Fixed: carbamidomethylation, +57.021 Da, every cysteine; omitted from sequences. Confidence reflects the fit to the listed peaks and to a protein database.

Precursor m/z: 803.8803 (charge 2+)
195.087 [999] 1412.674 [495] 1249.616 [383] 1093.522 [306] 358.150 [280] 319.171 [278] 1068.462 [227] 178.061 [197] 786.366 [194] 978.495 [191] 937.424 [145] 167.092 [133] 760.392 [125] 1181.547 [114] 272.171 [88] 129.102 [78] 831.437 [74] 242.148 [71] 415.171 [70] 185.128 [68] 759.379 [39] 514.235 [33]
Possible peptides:
1. GHYGVDFAAALADGSR [99%]
Mods: none; Chemical formula: C70H103N21O23; Precursor error: -4.7 ppm; Bond coverage: 8 of 15; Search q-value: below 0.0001; Protein: Imidazole glycerol phosphate synthase subunit HisH (hisH, Q88R44); Species: Pseudomonas putida; Measured neutral mass: 1605.746 Da; Order taken from the database: G1-H2, A9-D13, G14-R16
What each peak is:
167.092 a2
185.128 int AL
195.087 b2
319.171 y3
358.150 b3
415.171 b4
514.235 b5
760.392 y8
831.437 y9
978.495 y10
1093.522 y11
1249.616 y13
1412.674 y14

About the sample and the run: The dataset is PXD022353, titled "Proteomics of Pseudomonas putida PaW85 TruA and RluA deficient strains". The sample comes from Pseudomonas putida KT2440. Sample details: strain: PaW85 (KT2440 isogenic); material: whole cells; genotype: rluA deletion; medium: M9 glucose + casamino acids; time: mid-log phase. The enzyme used for digestion was trypsin. Instrument: LTQ Orbitrap XL.